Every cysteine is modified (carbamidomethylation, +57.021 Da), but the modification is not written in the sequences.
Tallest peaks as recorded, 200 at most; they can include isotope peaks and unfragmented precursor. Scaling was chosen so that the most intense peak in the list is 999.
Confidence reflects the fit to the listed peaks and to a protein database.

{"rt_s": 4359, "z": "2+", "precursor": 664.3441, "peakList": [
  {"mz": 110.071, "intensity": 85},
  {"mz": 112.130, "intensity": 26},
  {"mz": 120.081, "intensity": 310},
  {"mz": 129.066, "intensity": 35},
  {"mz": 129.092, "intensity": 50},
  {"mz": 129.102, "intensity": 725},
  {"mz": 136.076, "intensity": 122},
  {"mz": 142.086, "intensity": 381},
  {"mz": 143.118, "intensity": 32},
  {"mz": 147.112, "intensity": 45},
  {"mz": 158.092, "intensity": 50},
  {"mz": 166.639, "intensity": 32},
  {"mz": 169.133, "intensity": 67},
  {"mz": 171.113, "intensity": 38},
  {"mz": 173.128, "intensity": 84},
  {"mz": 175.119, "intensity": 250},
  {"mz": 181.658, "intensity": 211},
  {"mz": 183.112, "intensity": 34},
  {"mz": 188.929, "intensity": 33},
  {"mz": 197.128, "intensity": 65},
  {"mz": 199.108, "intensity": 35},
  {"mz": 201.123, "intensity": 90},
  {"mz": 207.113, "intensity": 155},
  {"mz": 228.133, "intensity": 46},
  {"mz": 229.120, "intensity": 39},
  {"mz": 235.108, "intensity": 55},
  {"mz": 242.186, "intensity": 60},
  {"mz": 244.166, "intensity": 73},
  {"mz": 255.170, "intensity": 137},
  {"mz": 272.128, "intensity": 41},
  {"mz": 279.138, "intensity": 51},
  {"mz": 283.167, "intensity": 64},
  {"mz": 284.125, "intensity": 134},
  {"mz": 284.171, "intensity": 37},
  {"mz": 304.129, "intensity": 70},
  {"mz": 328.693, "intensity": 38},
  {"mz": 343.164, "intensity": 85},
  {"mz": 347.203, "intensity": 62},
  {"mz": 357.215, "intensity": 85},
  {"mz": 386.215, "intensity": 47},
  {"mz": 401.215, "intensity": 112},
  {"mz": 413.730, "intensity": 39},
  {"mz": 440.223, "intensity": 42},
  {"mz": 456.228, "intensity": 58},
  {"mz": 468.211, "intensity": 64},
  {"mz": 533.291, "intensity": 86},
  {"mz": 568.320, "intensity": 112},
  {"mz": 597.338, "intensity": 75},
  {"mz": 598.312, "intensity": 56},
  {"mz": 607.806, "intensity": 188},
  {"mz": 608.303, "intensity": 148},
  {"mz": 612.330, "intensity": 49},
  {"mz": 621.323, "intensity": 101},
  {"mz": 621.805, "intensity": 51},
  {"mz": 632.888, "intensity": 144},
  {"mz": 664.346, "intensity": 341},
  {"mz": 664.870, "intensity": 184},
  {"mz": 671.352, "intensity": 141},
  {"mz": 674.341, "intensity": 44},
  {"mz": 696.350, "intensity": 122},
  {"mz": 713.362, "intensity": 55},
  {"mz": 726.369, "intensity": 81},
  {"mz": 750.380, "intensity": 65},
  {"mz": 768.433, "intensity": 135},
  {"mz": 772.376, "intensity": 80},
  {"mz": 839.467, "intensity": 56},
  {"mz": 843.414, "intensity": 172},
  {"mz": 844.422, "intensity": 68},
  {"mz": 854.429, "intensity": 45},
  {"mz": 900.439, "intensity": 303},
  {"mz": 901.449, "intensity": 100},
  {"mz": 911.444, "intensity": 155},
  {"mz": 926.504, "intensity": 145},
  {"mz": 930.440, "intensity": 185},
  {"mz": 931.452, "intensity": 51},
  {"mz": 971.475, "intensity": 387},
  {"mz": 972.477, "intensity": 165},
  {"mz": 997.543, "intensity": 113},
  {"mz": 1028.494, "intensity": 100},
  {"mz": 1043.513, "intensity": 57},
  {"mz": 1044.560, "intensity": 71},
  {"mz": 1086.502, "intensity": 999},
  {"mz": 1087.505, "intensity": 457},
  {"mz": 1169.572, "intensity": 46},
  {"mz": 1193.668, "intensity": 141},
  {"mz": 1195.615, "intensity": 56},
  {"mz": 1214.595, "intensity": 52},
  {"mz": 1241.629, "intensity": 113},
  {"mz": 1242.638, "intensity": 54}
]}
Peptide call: LKDAGFYWATR
Reliability: almost certain, 99%
Calculated monoisotopic mass: 1326.6721 Da
Intensity explained: 42%
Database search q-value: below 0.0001
From protein: DNA-directed RNA polymerase subunit beta' (rpoC, P9WGY7)
Species: Mycobacterium tuberculosis
Neutral mass: 1326.674 Da
Order taken from the database: A9-T10
Peak labels: 120.08 [immonium F], 136.08 [immonium Y], 158.09 [y1-NH3], 175.12 [y1], 242.19 [b2], 347.20 [y3], 357.22 [b3], 533.29 [y4], 607.81 [y10^2], 608.30 [y10^2 M+1], 664.35 [prec^2], 696.35 [y5], 843.41 [y6], 844.42 [y6 M+1], 900.44 [y7], 901.45 [y7 M+1], 971.48 [y8], 972.48 [y8 M+1], 1086.50 [y9], 1087.51 [y9 M+1], 1214.60 [y10]
Likely interfering peptide: FSSFNDTPVASASIGQVHK (3+, m/z 664.67): 147.11 [y1], 235.11 [b2], 284.17 [y2], 568.32 [y5], 768.43 [y7], 926.50 [y9], 997.54 [y10], 1193.67 [y12]

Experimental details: The analysed material came from Mycobacterium tuberculosis H37Rv. Protein cleavage by trypsin. The instrument used was Orbitrap Eclipse.